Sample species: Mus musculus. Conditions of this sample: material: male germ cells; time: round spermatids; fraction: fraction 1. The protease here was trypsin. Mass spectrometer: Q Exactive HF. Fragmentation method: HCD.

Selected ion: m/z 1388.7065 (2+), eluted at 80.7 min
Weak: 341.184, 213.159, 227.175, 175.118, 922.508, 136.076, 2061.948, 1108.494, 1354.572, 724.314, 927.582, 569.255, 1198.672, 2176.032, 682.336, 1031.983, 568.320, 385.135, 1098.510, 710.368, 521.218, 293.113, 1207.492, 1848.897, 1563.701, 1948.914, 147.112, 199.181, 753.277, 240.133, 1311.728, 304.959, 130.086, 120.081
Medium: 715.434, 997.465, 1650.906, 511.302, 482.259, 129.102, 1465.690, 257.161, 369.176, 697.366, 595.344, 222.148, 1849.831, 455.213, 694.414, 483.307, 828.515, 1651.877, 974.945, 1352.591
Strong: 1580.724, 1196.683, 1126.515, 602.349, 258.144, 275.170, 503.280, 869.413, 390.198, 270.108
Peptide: ILFHGEGDQEPELDPGDVIIVLDQK
Match confidence: confident, 99%
Monoisotopic mass: 2775.3967 Da | Share of listed intensity explained: 84% | Backbone bonds with an ion: 18 of 24 | Taxon: Mus musculus | Measured neutral mass: 2775.398 Da | Residues whose order the peaks leave open: F3-H4, G7-D8, P11-E12, P15-D17
Annotated peaks:
mz,ion
120.081,imm F
129.102,y1-H2O
130.086,y1-NH3
147.112,y1
199.181,a2
213.159,internal VI
227.175,b2
257.161,y2-H2O
258.144,y2-NH3
270.108,internal DPG
275.170,y2
369.176,internal PGDV
385.135,internal DPGD
390.198,y3
455.213,internal PELD
482.259,internal PGDVI
483.307,a4
503.280,y4
511.302,b4
568.320,b5
595.344,internal PGDVII
602.349,y5
697.366,b6
715.434,y6
828.515,y7
869.413,b8
927.582,y8
974.945,b18++
997.465,b9
1108.494,b10-H2O
1126.515,b10
1196.683,y11
1311.728,y12
1352.591,b12
1465.690,b13
1563.701,b14-NH3
1580.724,b14
1650.906,y15
1849.831,b17
2061.948,b19